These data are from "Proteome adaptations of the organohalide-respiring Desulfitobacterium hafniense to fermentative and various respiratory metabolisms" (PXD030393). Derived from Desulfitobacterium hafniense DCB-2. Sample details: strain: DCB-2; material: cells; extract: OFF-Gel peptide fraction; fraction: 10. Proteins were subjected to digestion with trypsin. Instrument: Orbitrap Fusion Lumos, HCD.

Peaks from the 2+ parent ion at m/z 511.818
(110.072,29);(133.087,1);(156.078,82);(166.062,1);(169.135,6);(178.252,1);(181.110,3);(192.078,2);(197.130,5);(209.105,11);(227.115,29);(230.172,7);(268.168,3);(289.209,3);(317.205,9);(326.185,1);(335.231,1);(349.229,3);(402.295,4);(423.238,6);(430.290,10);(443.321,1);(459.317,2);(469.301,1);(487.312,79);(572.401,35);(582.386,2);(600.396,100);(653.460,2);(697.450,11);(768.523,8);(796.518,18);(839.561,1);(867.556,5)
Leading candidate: (+229.16)-SLGIPVAH
Estimated confidence: 0.99
Modifications: a TMT 6/10/11-plex tag on the N-terminus | Monoisotopic mass: 1021.6123 Da | Explained intensity: 97% | Bonds covered: 7 of 7 | Organism: Desulfitobacterium hafniense | Peptide ends: one end was not made by the enzyme
What each peak is:
600.40	b4
156.08	y1
487.31	b3
572.40	a4
227.12	y2
110.07	imm H
796.52	b6
209.11	y2-H2O
697.45	b5
430.29	b2
317.21	b1
768.52	a6
230.17	tag ion
169.14	internal-PV-CO
423.24	y4
867.56	b7
197.13	internal-PV
402.30	a2
268.17	internal-GIP
289.21	a1
459.32	a3
582.39	b4-H2O
839.56	a7
326.19	y3
469.30	b3-H2O